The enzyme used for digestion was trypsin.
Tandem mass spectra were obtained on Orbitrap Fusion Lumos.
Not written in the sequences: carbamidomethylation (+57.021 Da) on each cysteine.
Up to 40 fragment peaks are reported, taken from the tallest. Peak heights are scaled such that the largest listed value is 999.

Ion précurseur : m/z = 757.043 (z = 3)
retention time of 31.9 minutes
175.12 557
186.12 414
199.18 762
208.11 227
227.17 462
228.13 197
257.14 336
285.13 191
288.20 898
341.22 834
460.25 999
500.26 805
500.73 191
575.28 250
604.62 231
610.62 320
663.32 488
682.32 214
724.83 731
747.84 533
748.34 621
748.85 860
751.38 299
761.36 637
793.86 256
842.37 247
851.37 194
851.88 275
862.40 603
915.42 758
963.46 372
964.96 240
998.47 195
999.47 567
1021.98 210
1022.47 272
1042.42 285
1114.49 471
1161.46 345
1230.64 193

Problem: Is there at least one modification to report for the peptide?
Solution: Yes, as follows: deamidation on N16.

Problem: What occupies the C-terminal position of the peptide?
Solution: Arginine (R)

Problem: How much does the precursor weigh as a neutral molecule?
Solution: A neutral mass of 2268.107 Da follows from (m/z − 1.00728) × 3.

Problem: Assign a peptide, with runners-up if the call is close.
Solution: LLNVKDNTTGVDHTWN(deam)GVER
Conf.: 0.99

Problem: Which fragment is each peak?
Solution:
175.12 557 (y1)
186.12 414 (unassigned)
199.18 762 (a2)
208.11 227 (unassigned)
227.17 462 (b2)
228.13 197 (internal LN)
257.14 336 (unassigned)
285.13 191 (unassigned)
288.20 898 (unassigned)
341.22 834 (b3)
460.25 999 (y4)
500.26 805 (unassigned)
500.73 191 (unassigned)
575.28 250 (y5)
604.62 231 (unassigned)
610.62 320 (unassigned)
663.32 488 (unassigned)
682.32 214 (unassigned)
724.83 731 (unassigned)
747.84 533 (unassigned)
748.34 621 (unassigned)
748.85 860 (unassigned)
751.38 299 (prec-NH3+++)
761.36 637 (y6)
793.86 256 (y14++)
842.37 247 (y15-H2O++)
851.37 194 (y15++)
851.88 275 (y15++ isotope)
862.40 603 (y7)
915.42 758 (y16++)
963.46 372 (unassigned)
964.96 240 (y17++)
998.47 195 (unassigned)
999.47 567 (y8)
1021.98 210 (y18++)
1022.47 272 (unassigned)
1042.42 285 (unassigned)
1114.49 471 (y9)
1161.46 345 (unassigned)
1230.64 193 (unassigned)

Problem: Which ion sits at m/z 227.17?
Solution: m/z 227.17 corresponds to b2, i.e. the first 2 residues (LL), charge 1+.